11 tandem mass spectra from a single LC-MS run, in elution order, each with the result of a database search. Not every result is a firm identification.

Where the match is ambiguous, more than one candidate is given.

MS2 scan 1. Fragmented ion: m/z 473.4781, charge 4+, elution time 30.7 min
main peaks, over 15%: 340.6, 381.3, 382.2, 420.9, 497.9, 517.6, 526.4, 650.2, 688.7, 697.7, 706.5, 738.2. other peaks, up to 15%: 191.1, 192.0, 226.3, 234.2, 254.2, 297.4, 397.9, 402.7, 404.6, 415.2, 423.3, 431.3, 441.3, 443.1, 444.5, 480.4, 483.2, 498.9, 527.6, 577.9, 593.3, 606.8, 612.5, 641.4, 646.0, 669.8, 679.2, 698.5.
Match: GK[+57.0215]EYDSC[+57.0215]IKEGSVFSK - 20%; or GKEYDSC[+57.0215]IK[+57.0215]EGSVFSK - 5%
Same sequence; the site is what is uncertain.
Ion assignments (best match):
381.3	y3
697.7	b12-H2O(2+)
650.2	b5
497.9	y9(2+)
706.5	b12(2+)
382.2	y3 M+1
577.9	y10(2+)
679.2	y12(2+)
234.2	y2
480.4	y4
441.3	y8(2+)
226.3	b2-NH3

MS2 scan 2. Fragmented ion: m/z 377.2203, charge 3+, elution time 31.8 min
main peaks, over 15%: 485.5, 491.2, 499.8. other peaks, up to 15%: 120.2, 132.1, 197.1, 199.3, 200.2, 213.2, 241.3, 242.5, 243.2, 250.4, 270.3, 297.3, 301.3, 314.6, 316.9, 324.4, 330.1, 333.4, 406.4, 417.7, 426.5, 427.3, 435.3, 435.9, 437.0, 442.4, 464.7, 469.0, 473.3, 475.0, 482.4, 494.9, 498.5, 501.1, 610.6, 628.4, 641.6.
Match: KQ[+0.9840]QLEIELK - 55%; or KQQ[+0.9840]LEIELK - 15%
Same sequence; the site is what is uncertain.
Ion assignments (best match):
628.4	b5
435.9	b7(2+)
250.4	b4(2+)

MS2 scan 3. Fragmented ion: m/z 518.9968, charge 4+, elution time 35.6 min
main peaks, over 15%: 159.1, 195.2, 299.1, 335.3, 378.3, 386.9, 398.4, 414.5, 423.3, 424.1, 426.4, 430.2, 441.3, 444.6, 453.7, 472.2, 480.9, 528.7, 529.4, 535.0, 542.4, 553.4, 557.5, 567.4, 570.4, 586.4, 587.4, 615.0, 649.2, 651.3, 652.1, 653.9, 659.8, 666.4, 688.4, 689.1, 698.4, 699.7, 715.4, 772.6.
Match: LGRNEKFDFGHWGH[+57.0215]C[+57.0215]R - 55%; or LGRNEKFDFGH[+57.0215]WGHC[+57.0215]R - 10%
Same sequence; the site is what is uncertain.
Ion assignments (best match):
557.5	y8(2+)
529.4	y3
615.0	y9(2+)
651.3	b11(2+)
698.4	b6
586.4	y4
688.4	y10(2+)
570.4	b5
587.4	y4 M+1
480.9	b8(2+)
386.9	y5(2+)
542.4	a5
553.4	b5-NH3
423.3	b7(2+) or b4-H2O
159.1	Imm-W
441.3	b4
335.3	y2

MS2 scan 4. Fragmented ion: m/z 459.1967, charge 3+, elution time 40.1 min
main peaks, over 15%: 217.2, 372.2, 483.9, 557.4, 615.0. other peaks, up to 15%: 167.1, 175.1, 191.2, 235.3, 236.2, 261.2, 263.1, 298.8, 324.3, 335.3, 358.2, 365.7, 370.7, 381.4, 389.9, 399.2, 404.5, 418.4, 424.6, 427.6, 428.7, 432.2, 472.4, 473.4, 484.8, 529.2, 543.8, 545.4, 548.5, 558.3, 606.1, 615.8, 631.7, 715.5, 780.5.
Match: FDFGH[+57.0215]WGHC[+57.0215]R - 75%
Ion assignments:
557.4	y8(2+)
615.0	y9(2+)
483.9	y7(2+)
372.2	y8(3+)
606.1	y9-H2O(2+) or y9-NH3(2+)
263.1	b2
235.3	a2
529.2	y4
715.5	y5
335.3	y2
472.4	y3
175.1	y1

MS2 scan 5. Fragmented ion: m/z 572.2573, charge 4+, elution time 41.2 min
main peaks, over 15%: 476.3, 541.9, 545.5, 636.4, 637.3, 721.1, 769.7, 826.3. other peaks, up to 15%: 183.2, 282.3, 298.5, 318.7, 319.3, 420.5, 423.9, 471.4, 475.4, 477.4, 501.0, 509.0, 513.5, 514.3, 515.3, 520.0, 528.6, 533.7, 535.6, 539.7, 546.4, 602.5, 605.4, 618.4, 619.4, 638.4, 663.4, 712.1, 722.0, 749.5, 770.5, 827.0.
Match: SHLFFC[+57.0215]TREM[+15.9949]DPIC[+57.0215]GTNGK - 75%; or SHLFFC[+57.0215]TRQ[+0.9840]M[+15.9949]DPIC[+57.0215]GTNGK - 5%
Different peptides fit this precursor.
Ion assignments (best match):
636.4	y6
769.7	b12(2+)
721.1	b11(2+)
637.3	y6 M+1
826.3	b13(2+)
476.3	y5
513.5	b12(3+)
318.7	y6(2+)
749.5	y7
618.4	y6-H2O
663.4	b10(2+)
423.9	y8(2+)
477.4	y5 M+1

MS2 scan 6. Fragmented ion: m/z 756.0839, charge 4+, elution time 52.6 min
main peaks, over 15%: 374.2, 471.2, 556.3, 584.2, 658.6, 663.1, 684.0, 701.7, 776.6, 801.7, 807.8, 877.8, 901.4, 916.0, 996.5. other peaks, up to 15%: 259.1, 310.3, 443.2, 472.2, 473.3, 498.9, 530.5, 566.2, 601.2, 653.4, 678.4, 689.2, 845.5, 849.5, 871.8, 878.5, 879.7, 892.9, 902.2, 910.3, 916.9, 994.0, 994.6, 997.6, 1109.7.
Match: EM[+15.9949]DPIC[+57.0215]GTN[+0.9840]GKSYANPC[+57.0215]IFC[+57.0215]SEKLGR - 85%
Ion assignments:
807.8	y21(3+)
877.8	y23(3+)
916.0	y24(3+)
701.7	y18(3+)
684.0	y11(2+)
584.2	b5-H2O or y5-H2O
471.2	b4-H2O
996.5	y8
374.2	b3-H2O
901.4	y15(2+)
663.1	y17(3+)
776.6	y13(2+)
845.5	y22(3+)
994.0	y17(2+)
997.6	y8 M+1
473.3	y4
498.9	y8(2+)
689.2	y6
849.5	y7
1109.7	y9
259.1	b2-H2O
472.2	b4-H2O M+1

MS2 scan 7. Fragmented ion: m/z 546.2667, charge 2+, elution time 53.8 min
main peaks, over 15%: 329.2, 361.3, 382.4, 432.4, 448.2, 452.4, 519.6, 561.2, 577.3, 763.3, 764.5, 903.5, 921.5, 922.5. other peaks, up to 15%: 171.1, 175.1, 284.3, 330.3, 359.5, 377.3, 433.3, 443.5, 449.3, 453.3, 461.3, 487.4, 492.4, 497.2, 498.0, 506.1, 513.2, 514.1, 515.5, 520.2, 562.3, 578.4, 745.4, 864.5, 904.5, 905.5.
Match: GLGTWEAW[+15.9949]R - 60%; or GLGTW[+15.9949]EAWR - 15%
Same sequence; the site is what is uncertain.
Ion assignments (best match):
452.4	y7-H2O(2+)
763.3	y5
921.5	y7
577.3	y4
922.5	y7 M+1
764.5	y5 M+1
448.2	y3
382.4	y5(2+)
329.2	b4
171.1	b2
175.1	y1
497.2	b5-H2O
377.3	y2
461.3	y7(2+)
864.5	y6
578.4	y4 M+1
449.3	y3 M+1

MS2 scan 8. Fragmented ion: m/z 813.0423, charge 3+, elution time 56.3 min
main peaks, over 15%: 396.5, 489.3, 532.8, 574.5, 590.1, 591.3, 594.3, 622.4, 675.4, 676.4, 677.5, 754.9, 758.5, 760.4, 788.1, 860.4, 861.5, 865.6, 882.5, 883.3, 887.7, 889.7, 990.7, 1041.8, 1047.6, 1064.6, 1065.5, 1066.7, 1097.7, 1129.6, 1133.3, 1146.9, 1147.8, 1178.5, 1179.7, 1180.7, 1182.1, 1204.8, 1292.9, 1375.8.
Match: unidentified

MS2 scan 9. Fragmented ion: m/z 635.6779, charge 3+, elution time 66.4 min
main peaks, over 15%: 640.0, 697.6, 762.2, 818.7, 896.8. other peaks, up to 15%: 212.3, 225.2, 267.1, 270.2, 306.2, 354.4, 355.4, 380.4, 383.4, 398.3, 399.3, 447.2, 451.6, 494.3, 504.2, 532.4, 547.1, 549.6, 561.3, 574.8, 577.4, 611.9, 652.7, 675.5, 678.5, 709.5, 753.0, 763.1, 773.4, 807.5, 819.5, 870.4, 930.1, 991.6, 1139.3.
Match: LGVIEDPALIRW[+31.9898]TYAR - 30%
Ion assignments:
762.2	y12(2+)
818.7	y13(2+)
697.6	y11(2+)
640.0	y10(2+)
896.8	y15(2+)
270.2	b3
383.4	b4
494.3	b5-H2O
398.3	b8(2+)

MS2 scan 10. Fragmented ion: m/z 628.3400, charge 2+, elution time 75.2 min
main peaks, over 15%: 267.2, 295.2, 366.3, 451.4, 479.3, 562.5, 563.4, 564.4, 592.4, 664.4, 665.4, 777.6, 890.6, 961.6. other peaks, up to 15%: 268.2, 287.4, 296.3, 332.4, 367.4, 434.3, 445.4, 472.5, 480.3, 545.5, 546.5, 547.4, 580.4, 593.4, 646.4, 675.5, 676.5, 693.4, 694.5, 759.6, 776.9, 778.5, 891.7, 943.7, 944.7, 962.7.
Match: FFALLTPTW[+31.9898]K - 85%
Ion assignments:
664.4	y5
563.4	y4
777.6	y6
366.3	b3
479.3	b4
267.2	a2
961.6	y8
295.2	b2
592.4	b5
564.4	y4 M+1
890.6	y7
665.4	y5 M+1
451.4	a4
693.4	b6
778.5	y6 M+1
962.7	y8 M+1
675.5	b6-H2O
593.4	b5 M+1
694.5	b6 M+1
646.4	y5-H2O
943.7	y8-H2O
367.4	b3 M+1
480.3	b4 M+1
944.7	y8-H2O M+1

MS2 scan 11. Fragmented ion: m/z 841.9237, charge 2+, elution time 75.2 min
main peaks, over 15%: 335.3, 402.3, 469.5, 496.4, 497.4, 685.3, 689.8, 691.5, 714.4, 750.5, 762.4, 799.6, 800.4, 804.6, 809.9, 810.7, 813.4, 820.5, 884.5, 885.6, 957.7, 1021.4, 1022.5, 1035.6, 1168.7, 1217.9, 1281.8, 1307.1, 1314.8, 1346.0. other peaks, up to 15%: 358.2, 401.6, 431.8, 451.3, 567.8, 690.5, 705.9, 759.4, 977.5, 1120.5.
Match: [+27.9949]-IYPLFHAM[+15.9949]SLQYR - 85%
Ion assignments:
689.8	y11(2+)
799.6	b6
1168.7	y9
402.3	b3
1021.4	y8
813.4	y6
497.4	b4-H2O
1022.5	y8 M+1
1217.9	b10
884.5	y7
1281.8	y10
800.4	b6 M+1
1346.0	b11

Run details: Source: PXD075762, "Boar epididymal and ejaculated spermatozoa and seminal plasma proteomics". Origin (species): Sus scrofa domesticus. Sample details: strain: Pietrain; material: ejaculated spermatozoa; health: mature fertile; fraction: gel band 18; extract: SDS extraction, SDS-PAGE in-gel tryptic digest. For digestion, trypsin was used. Recorded with CID fragmentation (instrument: LTQ Orbitrap Velos). MS2 resolution: low (0.5 m/z tolerance).